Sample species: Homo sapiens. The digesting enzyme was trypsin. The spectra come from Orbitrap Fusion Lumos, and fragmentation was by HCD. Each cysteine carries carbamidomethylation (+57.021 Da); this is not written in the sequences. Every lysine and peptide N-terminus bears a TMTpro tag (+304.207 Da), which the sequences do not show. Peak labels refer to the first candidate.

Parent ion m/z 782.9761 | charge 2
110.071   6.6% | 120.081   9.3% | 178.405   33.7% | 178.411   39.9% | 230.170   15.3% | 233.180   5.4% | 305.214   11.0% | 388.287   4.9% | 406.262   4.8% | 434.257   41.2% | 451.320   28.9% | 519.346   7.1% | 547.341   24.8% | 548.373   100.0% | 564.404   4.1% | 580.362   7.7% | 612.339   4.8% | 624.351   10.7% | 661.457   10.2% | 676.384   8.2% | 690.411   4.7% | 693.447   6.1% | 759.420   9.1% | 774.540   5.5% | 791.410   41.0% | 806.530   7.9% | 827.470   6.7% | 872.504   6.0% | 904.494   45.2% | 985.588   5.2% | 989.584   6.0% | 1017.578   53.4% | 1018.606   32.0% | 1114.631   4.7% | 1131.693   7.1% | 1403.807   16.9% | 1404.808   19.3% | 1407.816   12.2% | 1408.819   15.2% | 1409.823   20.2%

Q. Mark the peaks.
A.
- y1 +K, 451.32
- y2 +P, 548.37
- y3 +I, 661.46
- y4 +L, 774.54
- y6 +ED, 1018.61
- y7 +L, 1131.69
- b1 +E, 434.26
- b2 +L, 547.34
- b3 +E, 676.38
- b4 +D, 791.41
- b5 +L, 904.49
- b6 +I, 1017.58
- b7 +P, 1114.63
- a1, 406.26
- a2, 519.35
- a6, 989.58
- cleaved tag, 305.21

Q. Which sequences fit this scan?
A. ELEDLIPK - near certain

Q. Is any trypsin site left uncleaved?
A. The peptide contains none.

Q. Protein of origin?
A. Ankyrin repeat and KH domain-containing protein 1 (ANKHD1, Q8IWZ3), residues 1769 to 1776.